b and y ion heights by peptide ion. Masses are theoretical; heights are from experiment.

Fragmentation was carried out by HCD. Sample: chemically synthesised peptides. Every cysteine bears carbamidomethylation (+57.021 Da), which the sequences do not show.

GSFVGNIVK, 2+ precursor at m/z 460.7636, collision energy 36
145.06	14	b2
147.11	26	y1
246.18	45	y2
292.13	6	b3
315.20	2	y6++
359.27	10	y3
473.31	6	y4
530.33	100	y5
629.40	58	y6
776.47	10	y7

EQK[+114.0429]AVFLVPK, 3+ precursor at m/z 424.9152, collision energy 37
147.11	14	y1
244.17	100	y2
258.11	2	b2
343.23	13	y3
456.32	5	y4
500.25	2	b3
571.28	1	b4
603.39	6	y5

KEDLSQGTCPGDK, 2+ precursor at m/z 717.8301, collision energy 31
147.11	19	y1
258.14	14	b2
262.14	11	y2
319.16	11	y3
373.17	21	b3
416.21	100	y4
486.26	12	b4
573.29	8	b5
576.24	23	y5
677.29	11	y6
701.35	11	b6
734.31	46	y7
758.37	2	b7
859.42	9	b8
862.37	18	y8
949.40	70	y9
1019.45	27	b9
1062.49	27	y10
1173.52	2	b11
1177.52	41	y11
1288.55	21	b12
1306.56	31	y12

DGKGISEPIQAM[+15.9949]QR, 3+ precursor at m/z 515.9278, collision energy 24
175.12	2	y1
261.13	3	y4++
303.18	4	y2
325.16	12	y5++
344.17	4	b7++
392.70	53	b8++
430.23	42	y7++
449.24	5	b9++
450.21	8	y3
471.26	14	b5
513.27	5	b10++
521.25	40	y4
548.79	2	b11++
558.29	5	b6
649.31	100	y5
687.33	75	b7
762.39	7	y6
784.38	8	b8
859.45	5	y7
897.47	15	b9

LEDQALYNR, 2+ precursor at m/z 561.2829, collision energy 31
175.12	40	y1
243.13	56	b2
289.16	16	y2
358.16	14	b3
452.23	56	y3
486.22	4	b4
504.74	4	y8++
557.26	10	b5
565.31	47	y4
636.35	60	y5
764.40	27	y6
879.43	100	y7
947.45	7	b8
1008.47	44	y8

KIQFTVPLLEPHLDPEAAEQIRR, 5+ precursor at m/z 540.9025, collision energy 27
175.12	2	y1
286.68	6	y4++
309.68	6	b5++
370.24	5	b3
422.24	3	y7++
478.92	8	y12+++
511.27	53	y13+++
517.31	7	b4
535.29	44	y9++
572.36	2	y4
591.98	21	y15+++
592.80	10	y10++
618.36	36	b5
629.67	20	y16+++
649.35	12	y11++
662.03	100	y17+++
695.05	2	y18+++
717.43	28	b6
717.88	3	y12++
766.40	60	y13++
830.92	9	y14++
887.47	15	y15++
944.01	2	y16++
1069.57	6	y9